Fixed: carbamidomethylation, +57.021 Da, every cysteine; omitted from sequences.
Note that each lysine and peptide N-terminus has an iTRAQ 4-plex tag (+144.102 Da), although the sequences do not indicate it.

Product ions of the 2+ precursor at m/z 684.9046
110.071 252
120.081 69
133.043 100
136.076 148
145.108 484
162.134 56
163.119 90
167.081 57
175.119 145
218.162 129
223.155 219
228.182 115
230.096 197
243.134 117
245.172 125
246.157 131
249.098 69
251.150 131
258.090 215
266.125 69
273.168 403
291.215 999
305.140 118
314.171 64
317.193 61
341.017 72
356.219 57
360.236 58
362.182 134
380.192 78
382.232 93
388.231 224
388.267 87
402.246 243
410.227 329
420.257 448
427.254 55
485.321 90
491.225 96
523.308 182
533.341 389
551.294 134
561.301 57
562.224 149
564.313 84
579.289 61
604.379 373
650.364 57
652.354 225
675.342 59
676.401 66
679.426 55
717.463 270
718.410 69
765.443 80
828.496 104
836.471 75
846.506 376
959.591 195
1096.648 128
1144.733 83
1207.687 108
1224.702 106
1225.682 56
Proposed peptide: QHIELALEK
Match probability: 99%
Formula: C56[13C]6H105N15[15N]2O17 | Calculated monoisotopic mass: 1367.8016 Da | Precursor error: -5.1 ppm | Matched intensity: 66% | Bond coverage: 8 of 8 | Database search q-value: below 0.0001 | From protein: MICOS complex subunit Mic60 (Immt, Q8CAQ8) | Protein positions: 427-435 | Species: Mus musculus
Labelled peaks: 110.071 [immonium H], 145.108 [tag ion], 223.155 [int HI-CO], 243.134 [int IE], 245.172 [a1+], 251.150 [int HI], 273.168 [b1+], 291.215 [y1+], 314.171 [int ELA], 356.219 [int IEL], 362.182 [int HIE-H2O], 380.192 [int HIE], 382.232 [a2+], 402.246 [y2-H2O+], 410.227 [b2+], 420.257 [y2+], 427.254 [int IELA], 523.308 [b3+], 533.341 [y3+], 604.379 [y4+], 652.354 [b4+], 676.401 [parent-NH3++], 717.463 [y5+], 765.443 [b5+], 828.496 [y6-H2O+], 836.471 [b6+], 846.506 [y6+], 959.591 [y7+], 1096.648 [y8+]

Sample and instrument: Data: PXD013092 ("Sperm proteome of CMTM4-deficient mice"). Origin (species): Mus musculus. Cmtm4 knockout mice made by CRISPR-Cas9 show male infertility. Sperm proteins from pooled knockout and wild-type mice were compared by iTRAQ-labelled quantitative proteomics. The sample: material: sperm; itraq mix: Cmtm4 knockout and wild type. The protease used was trypsin. The measurements were made on Q Exactive.